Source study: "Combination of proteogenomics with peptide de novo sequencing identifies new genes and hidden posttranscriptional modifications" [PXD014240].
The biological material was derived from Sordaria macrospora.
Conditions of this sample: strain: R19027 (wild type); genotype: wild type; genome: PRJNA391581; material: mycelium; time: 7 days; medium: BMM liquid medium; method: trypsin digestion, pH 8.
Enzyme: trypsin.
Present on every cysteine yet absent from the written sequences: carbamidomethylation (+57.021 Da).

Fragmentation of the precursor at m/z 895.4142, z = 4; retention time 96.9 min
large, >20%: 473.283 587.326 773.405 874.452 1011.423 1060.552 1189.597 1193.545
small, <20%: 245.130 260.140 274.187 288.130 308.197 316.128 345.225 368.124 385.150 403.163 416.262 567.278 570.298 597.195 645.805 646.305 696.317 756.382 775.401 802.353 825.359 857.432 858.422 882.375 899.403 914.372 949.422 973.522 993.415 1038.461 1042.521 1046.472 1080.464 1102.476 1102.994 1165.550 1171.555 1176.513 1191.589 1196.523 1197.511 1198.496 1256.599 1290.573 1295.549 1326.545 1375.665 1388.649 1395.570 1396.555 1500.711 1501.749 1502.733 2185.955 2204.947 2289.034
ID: LMFGTDHPFFPPLGSDEEGEWESVTWNGAAVR
Match probability: 0.99
Calculated monoisotopic mass: 3577.6249 Da | Error: +0.8 ppm | Backbone bonds with an ion: 17 of 31 | Species: Sordaria macrospora | Measured neutral mass: 3577.628 Da | Order not shown by the fragments: L1-M2, F3-H7, P12-E20, V31-R32
Matched peaks: 274.187 [y2 +VR], 345.225 [y3 +A], 416.262 [y4 +A], 473.283 [y5 +G], 587.326 [y6 +N], 773.405 [y7 +W], 874.452 [y8 +T], 973.522 [y9 +V], 1060.552 [y10 +S], 1189.597 [y11 +E], 1375.665 [y12 +W], 2289.034 [y21], 245.130 [b2 +LM], 802.353 [b7], 899.403 [b8 +P], 1046.472 [b9 +F], 1193.545 [b10 +F], 645.805 [b11 2+ +P], 1102.476 [b20 2+], 570.298 [y6-NH3], 756.382 [y7-NH3], 857.432 [y8-NH3], 2185.955 [b20-H2O], 1165.550 [a10], 308.197 [int. PPL], 316.128 [int. EW], 385.150 [int. WES-H2O], 403.163 [int. WES], 567.278 [int. PPLGSD]